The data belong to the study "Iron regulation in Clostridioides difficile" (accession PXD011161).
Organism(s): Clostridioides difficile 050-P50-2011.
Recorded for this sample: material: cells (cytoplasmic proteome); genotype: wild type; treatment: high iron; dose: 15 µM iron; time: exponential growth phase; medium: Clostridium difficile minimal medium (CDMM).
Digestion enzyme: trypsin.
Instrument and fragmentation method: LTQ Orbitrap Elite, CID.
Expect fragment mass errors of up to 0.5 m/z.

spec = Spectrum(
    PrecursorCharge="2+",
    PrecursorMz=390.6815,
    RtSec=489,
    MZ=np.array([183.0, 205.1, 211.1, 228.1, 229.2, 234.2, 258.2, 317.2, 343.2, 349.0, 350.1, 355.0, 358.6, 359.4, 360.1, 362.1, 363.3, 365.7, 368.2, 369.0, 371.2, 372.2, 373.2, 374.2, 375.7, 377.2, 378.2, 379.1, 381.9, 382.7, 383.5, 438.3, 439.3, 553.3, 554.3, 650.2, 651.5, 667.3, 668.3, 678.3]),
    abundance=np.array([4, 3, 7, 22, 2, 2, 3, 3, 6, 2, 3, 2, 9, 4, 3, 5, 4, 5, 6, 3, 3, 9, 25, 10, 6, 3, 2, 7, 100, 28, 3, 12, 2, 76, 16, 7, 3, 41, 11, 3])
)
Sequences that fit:
  INDGM[Oxidation]SK (98%)
Elemental formula: C30H53N9O13S | Calculated monoisotopic mass: 779.3484 Da | Explained intensity: 67% | Bond coverage: 4 of 6 | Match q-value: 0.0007 | Residues the ladder does not order: G4-M5, S6-K7
Peaks accounted for: 211.1 -> b2-NH3, 228.1 -> b2, 234.2 -> y2, 343.2 -> b3, 372.2 -> a4, 381.9 -> precursor-H2O 2+, 438.3 -> y4, 439.3 -> y4 13C, 553.3 -> y5, 554.3 -> y5 13C, 650.2 -> y6-NH3, 667.3 -> y6, 668.3 -> y6 13C